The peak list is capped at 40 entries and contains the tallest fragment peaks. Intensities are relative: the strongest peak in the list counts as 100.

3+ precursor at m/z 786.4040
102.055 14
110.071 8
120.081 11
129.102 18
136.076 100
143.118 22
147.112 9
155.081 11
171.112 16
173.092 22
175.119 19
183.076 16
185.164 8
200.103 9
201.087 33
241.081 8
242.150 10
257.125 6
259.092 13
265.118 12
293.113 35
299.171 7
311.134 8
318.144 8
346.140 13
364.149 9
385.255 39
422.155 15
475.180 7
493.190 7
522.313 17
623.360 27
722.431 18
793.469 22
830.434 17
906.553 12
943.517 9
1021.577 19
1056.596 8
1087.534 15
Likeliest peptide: [Carbamyl]-SAYEEAQTIATKDLAVTHPIR (0.30); or SAYEEAQTIATK[Carbamyl]DLAVTHPIR (0.10)
Same sequence; the site is what is uncertain.
Observed mass: 2356.190 Da
Peak annotations (best match): imm(E) (102.06); imm(H) (110.07); imm(Y) (136.08); int AV-CO (143.12); int AT-H2O (155.08); int AV (171.11); int AT (173.09); y1 (175.12); int EA-H2O (183.08); int AQ (200.10); int EA (201.09); int EE-H2O (241.08); int EE (259.09); int YE-CO (265.12); int YE (293.11); int AYE-H2O (346.14); int AYE (364.15); y3 (385.26); int YEE (422.16); int AYEE (493.19); y4 (522.31); y5 (623.36); y6 (722.43); y7 (793.47); y8 (906.55); y9 (1021.58)

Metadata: The sample originates from Prorocentrum donghaiense. Sample conditions: material: cells (field phytoplankton); setting: coastal sea, dinoflagellate bloom area; extract: tryptic peptides, high-pH reversed-phase fraction. The digest was prepared with trypsin. Instrument and fragmentation method: Q Exactive HF, HCD.